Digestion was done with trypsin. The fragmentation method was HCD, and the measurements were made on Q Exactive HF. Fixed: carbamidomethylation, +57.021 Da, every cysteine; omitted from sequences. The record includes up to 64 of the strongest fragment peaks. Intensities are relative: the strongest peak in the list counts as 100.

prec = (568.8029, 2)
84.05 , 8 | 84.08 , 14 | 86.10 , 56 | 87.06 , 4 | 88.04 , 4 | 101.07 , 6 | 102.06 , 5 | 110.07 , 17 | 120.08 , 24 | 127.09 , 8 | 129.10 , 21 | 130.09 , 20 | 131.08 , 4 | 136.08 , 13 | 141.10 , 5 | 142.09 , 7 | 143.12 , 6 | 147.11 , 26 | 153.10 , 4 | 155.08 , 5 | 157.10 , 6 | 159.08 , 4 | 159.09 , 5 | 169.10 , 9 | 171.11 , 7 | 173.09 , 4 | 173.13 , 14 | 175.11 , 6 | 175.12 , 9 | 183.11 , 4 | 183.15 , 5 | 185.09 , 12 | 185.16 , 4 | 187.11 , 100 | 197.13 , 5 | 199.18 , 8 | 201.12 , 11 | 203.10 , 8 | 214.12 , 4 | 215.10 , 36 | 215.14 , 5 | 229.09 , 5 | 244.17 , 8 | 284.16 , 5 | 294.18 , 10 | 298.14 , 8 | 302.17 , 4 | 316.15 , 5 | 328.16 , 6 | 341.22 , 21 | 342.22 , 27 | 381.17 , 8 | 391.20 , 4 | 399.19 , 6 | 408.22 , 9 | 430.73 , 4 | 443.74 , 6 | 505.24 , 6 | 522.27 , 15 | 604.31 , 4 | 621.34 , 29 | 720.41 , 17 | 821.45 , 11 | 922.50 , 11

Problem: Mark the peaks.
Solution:
147.11: y1
294.18: y2
408.22: y3
522.27: y4
621.34: y5
720.41: y6
821.45: y7
922.50: y8
215.10: b2
316.15: b3
129.10: y1-18
130.09: y1-17
391.20: y3-17
505.24: y4-17
604.31: y5-17
298.14: b3-18
399.19: b4-18
88.04: a1
187.11: a2
173.13: internal VT-28
175.11: internal TT-28
183.11: internal VT-18
185.09: internal TT-18
201.12: internal VT
203.10: internal TT
214.12: internal VN
229.09: internal NN
284.16: internal VTT-18
302.17: internal VTT
84.08: Imm-K-17
87.06: Imm-N
120.08: Imm-F

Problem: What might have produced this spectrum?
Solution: DVTTVVNNFK (0.99)

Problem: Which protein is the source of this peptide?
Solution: WSN domain-containing protein (moa-1, C3JXD8, Caenorhabditis elegans), residues 486 to 495.

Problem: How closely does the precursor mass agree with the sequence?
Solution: With a calculated m/z of 568.8009, the error comes to +3.4 ppm.

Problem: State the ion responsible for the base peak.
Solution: What appears at m/z 187.11 is a2, namely the first 2 residues (DV), charge 1+, minus CO.

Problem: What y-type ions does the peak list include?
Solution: y1, y2, y3, y4, y5, y6, y7 and y8.